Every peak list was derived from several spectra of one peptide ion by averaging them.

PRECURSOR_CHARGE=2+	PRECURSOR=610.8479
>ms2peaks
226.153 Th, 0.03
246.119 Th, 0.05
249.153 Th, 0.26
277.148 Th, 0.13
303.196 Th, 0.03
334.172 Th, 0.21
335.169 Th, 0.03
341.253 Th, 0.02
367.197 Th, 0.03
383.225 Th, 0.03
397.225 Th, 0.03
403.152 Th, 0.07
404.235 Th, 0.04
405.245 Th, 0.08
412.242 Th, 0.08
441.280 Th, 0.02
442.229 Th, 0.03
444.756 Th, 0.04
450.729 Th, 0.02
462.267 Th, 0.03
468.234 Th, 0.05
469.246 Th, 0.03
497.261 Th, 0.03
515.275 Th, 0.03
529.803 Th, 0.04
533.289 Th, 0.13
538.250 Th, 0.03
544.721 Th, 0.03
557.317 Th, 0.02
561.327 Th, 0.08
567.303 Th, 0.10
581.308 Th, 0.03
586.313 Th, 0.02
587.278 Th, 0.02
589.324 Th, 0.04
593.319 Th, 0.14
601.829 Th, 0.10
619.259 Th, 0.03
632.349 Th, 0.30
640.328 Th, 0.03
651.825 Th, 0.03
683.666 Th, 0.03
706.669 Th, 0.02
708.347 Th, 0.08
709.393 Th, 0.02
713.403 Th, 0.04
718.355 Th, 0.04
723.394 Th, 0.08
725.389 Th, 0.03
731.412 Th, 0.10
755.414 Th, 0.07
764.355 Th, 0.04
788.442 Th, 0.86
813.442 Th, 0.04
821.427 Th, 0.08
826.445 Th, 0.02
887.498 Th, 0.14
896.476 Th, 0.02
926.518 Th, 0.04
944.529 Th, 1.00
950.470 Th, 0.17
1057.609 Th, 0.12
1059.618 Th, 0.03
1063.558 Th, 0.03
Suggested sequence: YLGVGVVETVGK, 99%
Formula: C56H93N13O17
Monoisotopic mass: 1219.6812 Da
Peaks accounted for: 249.153 is a(2) | 277.148 is b(2) | 303.196 is y(3) | 334.172 is b(3) | 335.169 is b(3)+i | 404.235 is y(4) | 515.275 is y(5)-H2O | 533.289 is y(5) | 561.327 is a(6) | 589.324 is b(6) | 601.829 is precursor-H2O^2 | 632.349 is y(6) | 713.403 is y(7)-H2O | 731.412 is y(7) | 788.442 is y(8) | 887.498 is y(9) | 926.518 is y(10)-H2O | 944.529 is y(10) | 1057.609 is y(11)

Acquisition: The sample under study is from Zea mays. Fragmentation | CID.